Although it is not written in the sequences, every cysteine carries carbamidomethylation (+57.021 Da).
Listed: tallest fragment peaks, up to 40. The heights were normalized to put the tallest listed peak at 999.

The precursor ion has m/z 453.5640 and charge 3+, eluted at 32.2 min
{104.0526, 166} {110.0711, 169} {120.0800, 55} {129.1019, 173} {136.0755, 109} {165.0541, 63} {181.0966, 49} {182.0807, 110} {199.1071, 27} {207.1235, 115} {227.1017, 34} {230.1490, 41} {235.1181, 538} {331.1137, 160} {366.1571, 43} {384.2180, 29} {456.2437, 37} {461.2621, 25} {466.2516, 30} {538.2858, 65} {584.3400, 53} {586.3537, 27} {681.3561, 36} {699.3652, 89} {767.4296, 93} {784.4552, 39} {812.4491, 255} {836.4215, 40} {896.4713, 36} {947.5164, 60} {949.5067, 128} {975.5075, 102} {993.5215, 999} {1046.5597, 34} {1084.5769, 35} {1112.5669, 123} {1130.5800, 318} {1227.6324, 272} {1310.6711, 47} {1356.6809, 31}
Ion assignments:
104.0526	M immonium
110.0711	H immonium
136.0755	Y immonium
182.0807	y1
199.1071	PE-CO internal
207.1235	PH-CO internal
227.1017	PE internal
230.1490	TK internal
235.1181	PH internal
366.1571	b3
384.2180	y6++
456.2437	PETK internal
538.2858	y4
584.3400	PETKK internal
699.3652	PETKKD internal
767.4296	y6
896.4713	y7
975.5075	y8-H2O
993.5215	y8
1112.5669	y9-H2O
1130.5800	y9
1227.6324	y10
ID: MPHPETKKDLY [99%]
Formula: C61H95N15O18S
Intensity explained: 74%
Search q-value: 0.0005
Source protein: Bifunctional 3'-phosphoadenosine 5'-phosphosulfate synthase 2 (PAPSS2, O95340)
Order not shown by the fragments: T6-K7, K8-L10

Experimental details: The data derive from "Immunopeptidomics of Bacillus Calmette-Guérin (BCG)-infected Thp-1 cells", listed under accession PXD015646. Experimental condition: organism: Homo sapiens infected with Mycobacterium bovis BCG; strain: THP-1; material: macrophage-like cells (PMA-differentiated); treatment: infection with BCG-GFP; extract: HLA class I-bound peptides (W6/32 immunoprecipitation); fraction: pooled even HPLC fractions. No digest: the peptides were measured without adding a protease. Acquired on Orbitrap Fusion Lumos.